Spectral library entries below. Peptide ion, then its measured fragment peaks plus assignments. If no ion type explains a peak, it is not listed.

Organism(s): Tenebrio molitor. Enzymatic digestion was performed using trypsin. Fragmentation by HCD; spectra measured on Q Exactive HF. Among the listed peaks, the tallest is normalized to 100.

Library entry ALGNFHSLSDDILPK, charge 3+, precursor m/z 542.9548
110.072 18 Imm-H
120.081 19 Imm-F
129.102 28 y1-H2O
130.086 9 y1-NH3
147.113 25 y1
157.134 100 a2
185.129 19 b2
226.155 18 y2-H2O
244.165 98 y2
357.250 8 y3
456.198 10 int(GNFH)
470.333 6 y4
553.795 4 y10-H2O 2+
562.801 11 y10 2+
585.359 4 y5
636.333 2 y11 2+
700.383 3 y6
712.863 3 y13-H2O 2+
721.867 14 y13 2+
787.426 6 y7
900.504 7 y8
987.539 14 y9
Probability: 99%

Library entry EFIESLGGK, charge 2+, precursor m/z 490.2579
120.081 77 Imm-F
129.102 64 y1-H2O
130.086 19 y1-NH3
143.118 20 int(LG-CO)
147.113 35 y1
171.113 4 int(LG)
173.129 11 int(SL-CO)
183.113 8 int(SL-H2O)
186.124 15 y2-H2O
187.108 4 y2-NH3
201.124 9 int(SL)
204.135 21 y2
215.139 25 int(IE-CO)
228.134 7 int(LGG)
240.135 5 int(SLG-H2O)
243.133 22 int(IE)
249.123 58 a2
258.146 6 int(SLG)
259.108 14 b2-H2O
261.156 67 y3
277.118 15 b2
312.154 10 int(IES-H2O)
330.167 6 int(IES)
352.203 4 y7 2+
372.188 9 b3-H2O
374.241 23 y4
461.272 64 y5
572.304 36 y6-H2O
590.315 100 y6
703.399 51 y7
Probability: 99%

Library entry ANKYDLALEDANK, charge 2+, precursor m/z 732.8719
129.103 100 y1-H2O
130.087 11 y1-NH3
136.076 10 Imm-Y
147.113 21 y1
186.086 4 b2
243.144 4 y2-H2O
244.131 3 y2-NH3
261.156 8 y2
296.171 4 b3-H2O
297.156 8 b3-NH3
314.180 4 b3
332.194 9 y3
429.198 4 int(ALED)
447.220 9 y4
459.238 5 b4-H2O
460.222 4 b4-NH3
463.218 4 int(YDLA)
477.244 8 b4
576.261 9 y5
592.270 5 b5
640.334 6 y11 2+
671.336 3 y6-H2O
689.349 12 y6
705.352 5 b6
724.357 5 parent-NH3 2+
760.383 11 y7
873.473 9 y8
988.510 15 y9
1134.530 3 y10-NH3
1151.559 18 y10
1204.600 8 b11
1279.644 3 y11
Probability: 99%